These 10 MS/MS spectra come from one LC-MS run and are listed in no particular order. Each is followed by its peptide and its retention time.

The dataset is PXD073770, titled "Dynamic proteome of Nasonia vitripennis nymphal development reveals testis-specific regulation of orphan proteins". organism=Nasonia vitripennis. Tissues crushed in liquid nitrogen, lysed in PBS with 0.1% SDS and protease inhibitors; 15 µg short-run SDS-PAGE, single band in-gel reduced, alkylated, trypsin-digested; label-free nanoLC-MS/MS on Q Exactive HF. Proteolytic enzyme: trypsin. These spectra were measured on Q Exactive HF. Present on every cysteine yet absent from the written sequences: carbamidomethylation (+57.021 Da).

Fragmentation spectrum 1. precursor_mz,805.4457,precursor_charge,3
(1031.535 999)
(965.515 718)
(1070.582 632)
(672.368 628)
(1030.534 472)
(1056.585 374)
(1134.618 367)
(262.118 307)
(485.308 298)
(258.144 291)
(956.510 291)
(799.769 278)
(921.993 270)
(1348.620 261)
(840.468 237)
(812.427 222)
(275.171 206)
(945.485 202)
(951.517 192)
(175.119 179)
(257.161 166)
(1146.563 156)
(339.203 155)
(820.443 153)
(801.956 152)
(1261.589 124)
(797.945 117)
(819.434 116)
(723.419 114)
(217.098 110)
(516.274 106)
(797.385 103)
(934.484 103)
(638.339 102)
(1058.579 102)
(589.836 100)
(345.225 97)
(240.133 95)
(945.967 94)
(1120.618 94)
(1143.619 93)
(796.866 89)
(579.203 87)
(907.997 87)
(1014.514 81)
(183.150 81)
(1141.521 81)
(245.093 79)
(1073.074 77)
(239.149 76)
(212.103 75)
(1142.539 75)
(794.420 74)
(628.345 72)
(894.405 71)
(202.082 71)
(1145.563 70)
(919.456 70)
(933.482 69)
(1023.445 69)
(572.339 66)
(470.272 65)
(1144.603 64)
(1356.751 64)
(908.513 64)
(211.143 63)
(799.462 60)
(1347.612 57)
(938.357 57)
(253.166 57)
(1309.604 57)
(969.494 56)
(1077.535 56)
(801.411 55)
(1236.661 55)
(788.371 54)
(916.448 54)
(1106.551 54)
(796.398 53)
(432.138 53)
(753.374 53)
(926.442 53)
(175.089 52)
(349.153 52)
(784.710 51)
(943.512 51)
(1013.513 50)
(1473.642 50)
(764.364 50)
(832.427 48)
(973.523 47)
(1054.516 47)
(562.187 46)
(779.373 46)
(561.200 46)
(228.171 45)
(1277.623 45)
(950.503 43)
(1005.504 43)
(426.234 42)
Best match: IRAENVEPLRGPIYAYSPLQK, near certain, 99%
Peak assignments:
253.166,b2-NH3
257.161,y2-H2O
258.144,y2-NH3
275.171,y2
339.203,internal PLQ
426.234,internal SPLQ
470.272,b4
485.308,y4
572.339,y5
589.836,b10^2
723.419,b13^2
794.420,b7-H2O
799.769,prec-NH3^3
801.956,y14^2
812.427,b7
840.468,b15^2
921.993,b16^2
956.510,b17-H2O^2
965.515,b17^2
969.494,y8
1070.582,b19^2
1073.074,y19^2
1134.618,b20^2
1236.661,y11
Probably mixed in: FNSDDPNFPTEGLR [z=2] - y1 175.119, b2 262.118, y3 345.225, b3 349.153, b5 579.203, y6 672.368, y7 819.434, y8 933.482, y9 1030.534, y10 1145.563, y12 1347.612
Eluted at 59.0 min

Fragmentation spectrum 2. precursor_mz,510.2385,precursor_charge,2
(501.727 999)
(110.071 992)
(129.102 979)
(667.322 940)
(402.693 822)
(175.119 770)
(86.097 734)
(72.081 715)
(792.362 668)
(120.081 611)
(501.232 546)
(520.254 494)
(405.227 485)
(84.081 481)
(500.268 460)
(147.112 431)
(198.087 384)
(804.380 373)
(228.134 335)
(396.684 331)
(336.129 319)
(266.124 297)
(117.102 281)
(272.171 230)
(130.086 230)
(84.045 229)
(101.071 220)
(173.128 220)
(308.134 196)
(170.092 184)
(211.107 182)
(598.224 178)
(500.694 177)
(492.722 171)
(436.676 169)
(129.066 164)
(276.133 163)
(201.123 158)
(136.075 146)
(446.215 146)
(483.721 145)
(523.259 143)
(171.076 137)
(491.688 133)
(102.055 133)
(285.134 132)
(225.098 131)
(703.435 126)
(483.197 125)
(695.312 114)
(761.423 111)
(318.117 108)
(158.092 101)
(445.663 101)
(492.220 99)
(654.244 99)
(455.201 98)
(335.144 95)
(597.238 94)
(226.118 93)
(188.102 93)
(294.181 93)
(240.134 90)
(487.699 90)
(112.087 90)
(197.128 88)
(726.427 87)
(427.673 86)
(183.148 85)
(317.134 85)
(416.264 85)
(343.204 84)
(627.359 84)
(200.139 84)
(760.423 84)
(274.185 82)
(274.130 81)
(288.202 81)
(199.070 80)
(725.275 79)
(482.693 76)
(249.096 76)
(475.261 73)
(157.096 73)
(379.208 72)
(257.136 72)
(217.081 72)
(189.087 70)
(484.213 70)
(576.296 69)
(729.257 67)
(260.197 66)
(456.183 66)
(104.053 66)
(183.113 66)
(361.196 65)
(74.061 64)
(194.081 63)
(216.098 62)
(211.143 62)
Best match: QSHFDMVR, near certain, 99%
Peak assignments:
72.081,V immonium
84.045,Q-NH3 immonium
101.071,a1
104.053,M immonium
110.071,H immonium
112.087,R-NH3 immonium
120.081,F immonium
158.092,y1-NH3
175.119,y1
188.102,a2
198.087,b2-H2O
199.070,b2-NH3
216.098,b2
225.098,internal SH
274.185,y2
285.134,internal HF
335.144,b3-H2O
336.129,b3-NH3
402.693,y6^2
405.227,y3
483.197,b4-NH3
501.232,prec-H2O^2
501.727,prec-NH3^2
520.254,y4
597.238,b5-H2O
598.224,b5-NH3
667.322,y5
804.380,y6
Eluted at 24.3 min

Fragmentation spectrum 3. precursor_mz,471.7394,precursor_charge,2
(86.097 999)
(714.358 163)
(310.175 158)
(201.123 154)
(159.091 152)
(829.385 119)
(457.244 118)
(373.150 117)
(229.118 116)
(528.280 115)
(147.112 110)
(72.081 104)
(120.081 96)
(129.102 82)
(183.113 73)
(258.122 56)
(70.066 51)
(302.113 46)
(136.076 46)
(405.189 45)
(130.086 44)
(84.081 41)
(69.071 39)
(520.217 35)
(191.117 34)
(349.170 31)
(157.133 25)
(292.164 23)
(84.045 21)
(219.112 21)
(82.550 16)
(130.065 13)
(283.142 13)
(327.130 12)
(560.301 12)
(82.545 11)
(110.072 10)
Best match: IDWAFYK, near certain, 99%
Peak assignments:
84.081,K-NH3 immonium
86.097,L/I immonium
120.081,F immonium
129.102,y1-H2O
130.086,y1-NH3
136.076,Y immonium
147.112,y1
159.091,W immonium
191.117,internal AF-CO
201.123,a2
219.112,internal AF
229.118,b2
258.122,internal WA
292.164,y2-H2O
302.113,internal DW
310.175,y2
349.170,y5-NH3^2
373.150,internal DWA
405.189,internal WAF
457.244,y3
520.217,internal DWAF
528.280,y4
714.358,y5
829.385,y6
Eluted at 67.8 min

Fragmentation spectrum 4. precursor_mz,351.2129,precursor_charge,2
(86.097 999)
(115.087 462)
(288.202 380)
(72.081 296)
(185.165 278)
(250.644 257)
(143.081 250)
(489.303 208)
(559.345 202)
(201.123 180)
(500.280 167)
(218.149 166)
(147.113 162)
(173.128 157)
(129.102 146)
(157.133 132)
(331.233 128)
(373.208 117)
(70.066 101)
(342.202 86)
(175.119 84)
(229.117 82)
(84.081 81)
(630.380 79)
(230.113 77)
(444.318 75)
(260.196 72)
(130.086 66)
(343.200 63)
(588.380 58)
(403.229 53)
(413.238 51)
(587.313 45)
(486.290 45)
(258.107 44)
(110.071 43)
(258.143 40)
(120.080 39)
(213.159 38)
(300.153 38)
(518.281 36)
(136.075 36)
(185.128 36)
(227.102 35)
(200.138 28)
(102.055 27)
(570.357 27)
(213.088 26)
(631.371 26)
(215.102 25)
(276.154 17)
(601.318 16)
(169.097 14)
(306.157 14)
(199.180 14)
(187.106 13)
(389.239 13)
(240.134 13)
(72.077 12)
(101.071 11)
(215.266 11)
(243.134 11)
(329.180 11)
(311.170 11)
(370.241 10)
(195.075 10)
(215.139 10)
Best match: AADILAK, near certain, 99%
Peak assignments:
84.081,K-NH3 immonium
86.097,L/I immonium
115.087,a2
129.102,y1-H2O
130.086,y1-NH3
143.081,b2
147.113,y1
157.133,internal LA-CO
185.128,internal LA
200.138,y2-H2O
201.123,y2-NH3
218.149,y2
229.117,internal DI
230.113,a3
258.107,b3
300.153,internal ADI
331.233,y3
342.202,internal DIL
413.238,internal ADIL
444.318,y4
559.345,y5
630.380,y6
Eluted at 24.1 min

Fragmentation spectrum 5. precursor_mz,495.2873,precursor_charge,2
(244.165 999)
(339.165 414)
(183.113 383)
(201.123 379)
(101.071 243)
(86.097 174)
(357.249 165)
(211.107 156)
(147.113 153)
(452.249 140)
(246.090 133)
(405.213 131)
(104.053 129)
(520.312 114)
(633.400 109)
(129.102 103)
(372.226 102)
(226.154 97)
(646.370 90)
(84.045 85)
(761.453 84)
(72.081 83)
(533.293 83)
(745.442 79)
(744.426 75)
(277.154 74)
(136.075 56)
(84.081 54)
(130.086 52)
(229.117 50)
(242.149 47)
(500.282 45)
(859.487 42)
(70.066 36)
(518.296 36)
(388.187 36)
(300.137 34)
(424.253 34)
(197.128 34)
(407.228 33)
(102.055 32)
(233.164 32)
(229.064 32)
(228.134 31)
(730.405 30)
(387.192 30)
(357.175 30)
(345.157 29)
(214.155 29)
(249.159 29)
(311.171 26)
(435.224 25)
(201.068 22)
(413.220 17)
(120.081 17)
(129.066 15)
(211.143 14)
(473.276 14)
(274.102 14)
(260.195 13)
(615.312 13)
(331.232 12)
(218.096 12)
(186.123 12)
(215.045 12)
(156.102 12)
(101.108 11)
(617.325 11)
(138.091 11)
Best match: EVQLYIPK, near certain, 99%
Peak assignments:
70.066,P immonium
72.081,V immonium
84.045,E-H2O immonium
84.081,K-NH3 immonium
86.097,L/I immonium
101.071,Q immonium
101.108,K immonium
102.055,a1
129.102,y1-H2O
130.086,y1-NH3
136.075,Y immonium
147.113,y1
201.123,a2
211.107,b2-H2O
211.143,internal IP
214.155,internal QL-CO
226.154,y2-H2O
228.134,internal VQ
229.117,b2
242.149,internal QL
244.165,y2
249.159,internal LY-CO
277.154,internal LY
339.165,b3-H2O
357.175,b3
357.249,y3
405.213,internal QLY
452.249,b4-H2O
518.296,internal QLYI
520.312,y4
615.312,b5-H2O
633.400,y5
744.426,y6-NH3
761.453,y6
Eluted at 55.1 min

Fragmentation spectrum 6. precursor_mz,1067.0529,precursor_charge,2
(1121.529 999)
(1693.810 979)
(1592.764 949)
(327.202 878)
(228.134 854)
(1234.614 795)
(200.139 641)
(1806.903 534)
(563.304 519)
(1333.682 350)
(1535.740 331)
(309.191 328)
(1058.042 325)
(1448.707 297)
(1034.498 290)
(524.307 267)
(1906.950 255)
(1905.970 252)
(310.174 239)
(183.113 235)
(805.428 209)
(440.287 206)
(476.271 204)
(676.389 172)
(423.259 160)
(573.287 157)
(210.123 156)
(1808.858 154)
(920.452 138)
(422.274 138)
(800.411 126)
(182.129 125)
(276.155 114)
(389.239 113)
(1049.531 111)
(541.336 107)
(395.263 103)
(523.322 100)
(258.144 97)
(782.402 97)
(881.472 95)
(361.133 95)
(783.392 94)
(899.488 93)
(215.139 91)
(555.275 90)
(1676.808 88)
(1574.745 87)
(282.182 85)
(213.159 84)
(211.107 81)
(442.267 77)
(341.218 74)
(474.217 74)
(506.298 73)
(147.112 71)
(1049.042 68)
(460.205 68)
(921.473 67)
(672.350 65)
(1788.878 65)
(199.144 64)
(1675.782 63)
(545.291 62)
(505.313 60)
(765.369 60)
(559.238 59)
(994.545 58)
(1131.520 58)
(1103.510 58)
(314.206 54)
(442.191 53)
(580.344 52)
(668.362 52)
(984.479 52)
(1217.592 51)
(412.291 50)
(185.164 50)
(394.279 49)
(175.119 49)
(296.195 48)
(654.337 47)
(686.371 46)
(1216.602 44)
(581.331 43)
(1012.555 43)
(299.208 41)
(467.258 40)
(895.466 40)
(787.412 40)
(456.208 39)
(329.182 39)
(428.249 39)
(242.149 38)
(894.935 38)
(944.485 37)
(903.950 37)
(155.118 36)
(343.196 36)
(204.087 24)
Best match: QVVLTGSDVLSNDEISSLEK, near certain, 99%
Peak assignments:
147.112,y1
185.164,internal VL-CO
199.144,internal VV
200.139,a2
210.123,b2-H2O
211.107,b2-NH3
213.159,internal VL
215.139,internal LT
228.134,b2
258.144,y2-H2O
276.155,y2
296.195,internal VLT-H2O
299.208,a3
309.191,b3-H2O
310.174,b3-NH3
314.206,internal VLT
327.202,b3
361.133,internal TGSD
389.239,y3
412.291,a4
422.274,b4-H2O
423.259,b4-NH3
440.287,b4
476.271,y4
523.322,b5-H2O
524.307,b5-NH3
541.336,b5
545.291,y5-H2O
563.304,y5
580.344,b6-H2O
581.331,b6-NH3
668.362,b7-NH3
676.389,y6
782.402,b8-H2O
783.392,b8-NH3
787.412,y7-H2O
800.411,b8
805.428,y7
881.472,b9-H2O
899.488,b9
903.950,y17^2
920.452,y8
944.485,y18-H2O^2
994.545,b10-H2O
1034.498,y9
1058.042,prec-H2O^2
1103.510,y10-H2O
1121.529,y10
1216.602,y11-H2O
1217.592,y11-NH3
1234.614,y11
1333.682,y12
1448.707,y13
1535.740,y14
1574.745,y15-H2O
1592.764,y15
1693.810,y16
1788.878,y17-H2O
1806.903,y17
1905.970,y18
Eluted at 77.0 min

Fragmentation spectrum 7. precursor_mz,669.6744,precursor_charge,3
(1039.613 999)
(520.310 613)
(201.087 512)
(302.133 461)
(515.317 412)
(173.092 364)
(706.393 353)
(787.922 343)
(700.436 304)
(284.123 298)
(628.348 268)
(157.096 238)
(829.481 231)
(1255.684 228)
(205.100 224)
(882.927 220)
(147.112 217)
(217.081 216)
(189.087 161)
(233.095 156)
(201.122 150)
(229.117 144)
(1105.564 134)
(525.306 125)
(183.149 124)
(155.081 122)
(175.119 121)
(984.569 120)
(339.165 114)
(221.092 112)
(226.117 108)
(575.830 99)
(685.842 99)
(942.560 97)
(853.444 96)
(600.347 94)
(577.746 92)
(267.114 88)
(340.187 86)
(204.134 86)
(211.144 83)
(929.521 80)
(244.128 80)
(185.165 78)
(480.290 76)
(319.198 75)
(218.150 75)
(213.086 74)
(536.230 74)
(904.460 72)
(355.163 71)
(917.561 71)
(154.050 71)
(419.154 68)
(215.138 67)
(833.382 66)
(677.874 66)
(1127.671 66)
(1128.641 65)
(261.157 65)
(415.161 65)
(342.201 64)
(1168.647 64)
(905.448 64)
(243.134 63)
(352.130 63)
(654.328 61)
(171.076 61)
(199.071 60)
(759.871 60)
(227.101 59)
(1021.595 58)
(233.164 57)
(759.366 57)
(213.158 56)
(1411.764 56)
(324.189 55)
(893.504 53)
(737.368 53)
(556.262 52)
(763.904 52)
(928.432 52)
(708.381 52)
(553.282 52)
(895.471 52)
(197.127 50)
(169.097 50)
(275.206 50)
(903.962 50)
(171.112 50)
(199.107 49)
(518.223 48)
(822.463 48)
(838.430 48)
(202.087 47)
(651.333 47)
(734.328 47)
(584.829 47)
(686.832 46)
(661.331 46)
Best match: AETMYGVSEPLEGKPVTAK, near certain, 99%
Peak assignments:
147.112,y1
157.096,internal GV
173.092,a2
183.149,internal PL-CO
189.087,internal SE-CO
197.127,internal PV
199.071,internal SE-H2O
199.107,internal EP-CO
201.087,b2
201.122,y2-NH3
205.100,internal TM-CO
211.144,internal PL
215.138,internal LE-CO
217.081,internal SE
218.150,y2
221.092,internal YG
226.117,internal GVS-H2O
227.101,internal EP
233.095,internal TM
243.134,internal LE
244.128,internal GVS
284.123,b3-H2O
302.133,b3
319.198,y3
340.187,internal EPL
352.130,internal MYG
415.161,b4-H2O
515.317,y5
520.310,y10^2
525.306,internal PLEGK
575.830,y11-H2O^2
584.829,y11^2
628.348,y12^2
677.874,y13^2
700.436,y7
706.393,y14^2
787.922,y15^2
829.481,y8
853.444,y16^2
903.962,y17^2
904.460,y17^2 13C
942.560,y9
1021.595,y10-H2O
1039.613,y10
1168.647,y11
1255.684,y12
1411.764,y14
Eluted at 47.2 min

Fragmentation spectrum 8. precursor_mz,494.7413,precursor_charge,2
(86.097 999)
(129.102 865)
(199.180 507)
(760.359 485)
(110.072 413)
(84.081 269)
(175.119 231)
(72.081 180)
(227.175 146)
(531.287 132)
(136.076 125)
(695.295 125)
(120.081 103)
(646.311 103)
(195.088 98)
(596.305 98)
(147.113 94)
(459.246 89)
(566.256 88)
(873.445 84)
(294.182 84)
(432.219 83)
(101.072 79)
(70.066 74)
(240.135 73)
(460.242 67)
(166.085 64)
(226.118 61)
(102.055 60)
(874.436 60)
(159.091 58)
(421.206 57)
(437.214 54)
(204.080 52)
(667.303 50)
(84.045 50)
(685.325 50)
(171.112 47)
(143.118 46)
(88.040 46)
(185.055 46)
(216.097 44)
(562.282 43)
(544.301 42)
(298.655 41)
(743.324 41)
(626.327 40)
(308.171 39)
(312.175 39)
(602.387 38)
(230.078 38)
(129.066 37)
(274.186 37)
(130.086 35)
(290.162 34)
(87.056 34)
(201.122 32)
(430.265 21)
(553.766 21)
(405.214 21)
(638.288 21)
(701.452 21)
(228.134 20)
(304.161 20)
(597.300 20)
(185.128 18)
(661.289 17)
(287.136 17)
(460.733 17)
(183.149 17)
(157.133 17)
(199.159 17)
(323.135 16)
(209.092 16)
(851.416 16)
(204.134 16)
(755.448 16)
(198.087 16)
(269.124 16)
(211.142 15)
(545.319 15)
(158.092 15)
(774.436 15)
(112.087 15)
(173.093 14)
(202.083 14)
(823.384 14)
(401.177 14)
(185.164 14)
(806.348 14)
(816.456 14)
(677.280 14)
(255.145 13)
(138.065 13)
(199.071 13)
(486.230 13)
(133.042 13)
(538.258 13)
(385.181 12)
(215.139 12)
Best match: HGLEEEKF, near certain, 99%
Peak assignments:
84.045,E-H2O immonium
84.081,K-NH3 immonium
86.097,L/I immonium
102.055,E immonium
110.072,H immonium
120.081,F immonium
166.085,y1
195.088,b2
290.162,b3-H2O
294.182,y2
308.171,b3
405.214,y3-H2O
437.214,b4
486.230,prec-NH3^2
538.258,a5
566.256,b5
667.303,a6
677.280,b6-H2O
695.295,b6
823.384,b7
851.416,y7
Probably mixed in: ILNDVQER [z=2] - y1 175.119, b2 227.175, y2 304.161, y3 432.219, y4 531.287, y5 646.311, y6 760.359, y7 873.445
Eluted at 25.1 min

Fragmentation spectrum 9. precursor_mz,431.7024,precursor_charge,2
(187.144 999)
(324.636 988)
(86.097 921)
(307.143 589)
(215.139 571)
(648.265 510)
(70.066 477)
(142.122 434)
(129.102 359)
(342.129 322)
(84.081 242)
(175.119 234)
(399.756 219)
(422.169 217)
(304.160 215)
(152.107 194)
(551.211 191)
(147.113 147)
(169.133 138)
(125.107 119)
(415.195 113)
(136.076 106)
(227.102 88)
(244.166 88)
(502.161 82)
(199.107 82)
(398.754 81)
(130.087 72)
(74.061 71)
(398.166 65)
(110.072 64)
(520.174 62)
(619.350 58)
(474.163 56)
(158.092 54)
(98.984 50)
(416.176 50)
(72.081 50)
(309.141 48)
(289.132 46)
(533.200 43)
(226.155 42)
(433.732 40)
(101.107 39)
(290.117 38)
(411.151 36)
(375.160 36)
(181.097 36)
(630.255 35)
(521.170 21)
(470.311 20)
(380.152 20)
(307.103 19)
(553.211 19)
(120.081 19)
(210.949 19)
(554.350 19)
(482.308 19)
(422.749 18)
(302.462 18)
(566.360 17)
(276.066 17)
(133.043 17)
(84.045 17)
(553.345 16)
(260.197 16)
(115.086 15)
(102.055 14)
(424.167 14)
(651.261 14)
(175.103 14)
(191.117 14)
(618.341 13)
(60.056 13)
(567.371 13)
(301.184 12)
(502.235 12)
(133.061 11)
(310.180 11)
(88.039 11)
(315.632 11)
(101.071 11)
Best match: LTPEDCK, near certain, 99%
Peak assignments:
70.066,P immonium
74.061,T immonium
84.045,E-H2O immonium
84.081,K-NH3 immonium
86.097,L/I immonium
88.039,D immonium
101.107,K immonium
102.055,E immonium
129.102,y1-H2O
130.087,y1-NH3
133.043,C(cam) immonium
147.113,y1
181.097,internal TP-H2O
187.144,a2
199.107,internal TP
215.139,b2
227.102,internal PE
276.066,internal DC
289.132,y2-H2O
290.117,y2-NH3
307.143,y2
315.632,y5-H2O^2
324.636,y5^2
342.129,internal PED
375.160,y6^2
422.169,y3
502.161,internal PEDC
533.200,y4-H2O
551.211,y4
630.255,y5-H2O
648.265,y5
Eluted at 13.4 min

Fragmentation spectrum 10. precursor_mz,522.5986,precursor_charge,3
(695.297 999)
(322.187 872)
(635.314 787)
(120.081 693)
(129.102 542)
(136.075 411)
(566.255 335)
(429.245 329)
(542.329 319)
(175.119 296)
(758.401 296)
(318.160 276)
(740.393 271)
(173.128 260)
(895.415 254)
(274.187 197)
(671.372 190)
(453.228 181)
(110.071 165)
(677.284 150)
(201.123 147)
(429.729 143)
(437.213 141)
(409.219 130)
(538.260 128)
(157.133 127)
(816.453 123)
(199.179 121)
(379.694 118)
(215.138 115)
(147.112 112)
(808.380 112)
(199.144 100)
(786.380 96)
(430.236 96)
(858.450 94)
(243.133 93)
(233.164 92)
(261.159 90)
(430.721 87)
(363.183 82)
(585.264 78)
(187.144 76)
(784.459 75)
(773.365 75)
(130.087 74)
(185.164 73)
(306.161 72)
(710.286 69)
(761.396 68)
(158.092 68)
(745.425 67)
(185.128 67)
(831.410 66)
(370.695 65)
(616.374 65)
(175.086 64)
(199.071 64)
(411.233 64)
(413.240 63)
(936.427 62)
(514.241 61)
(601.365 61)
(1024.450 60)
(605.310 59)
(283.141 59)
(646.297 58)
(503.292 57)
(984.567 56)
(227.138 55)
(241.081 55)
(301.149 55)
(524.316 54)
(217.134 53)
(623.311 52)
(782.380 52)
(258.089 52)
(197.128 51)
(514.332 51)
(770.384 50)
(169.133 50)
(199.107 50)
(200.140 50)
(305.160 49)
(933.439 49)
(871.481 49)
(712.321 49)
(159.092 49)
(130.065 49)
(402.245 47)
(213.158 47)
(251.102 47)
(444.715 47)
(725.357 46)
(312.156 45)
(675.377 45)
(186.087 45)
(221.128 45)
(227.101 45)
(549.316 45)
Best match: KAGTAIESIEEDFR, near certain, 99%
Peak assignments:
120.081,b3-H2O^2
157.133,internal AI-CO
158.092,y1-NH3
173.128,internal SI-CO
175.119,y1
185.128,internal AI
200.140,b2
201.123,internal SI
215.138,internal IE-CO
243.133,internal IE
301.149,internal AGTA
305.160,y2-NH3
322.187,y2
370.695,b8-H2O^2
411.233,b5-H2O
429.245,b5
437.213,y3
514.332,a6
524.316,b6-H2O
542.329,b6
566.255,y4
671.372,b7
677.284,y5-H2O
695.297,y5
740.393,b8-H2O
758.401,b8
808.380,y6
871.481,b9
895.415,y7
1024.450,y8
Probably mixed in: HKLEDYFPEFSR [z=3] - y3 409.219, y4 538.260, b5 623.311, y5 635.314, y6 782.380, b6 786.380, b7 933.439
Eluted at 59.1 min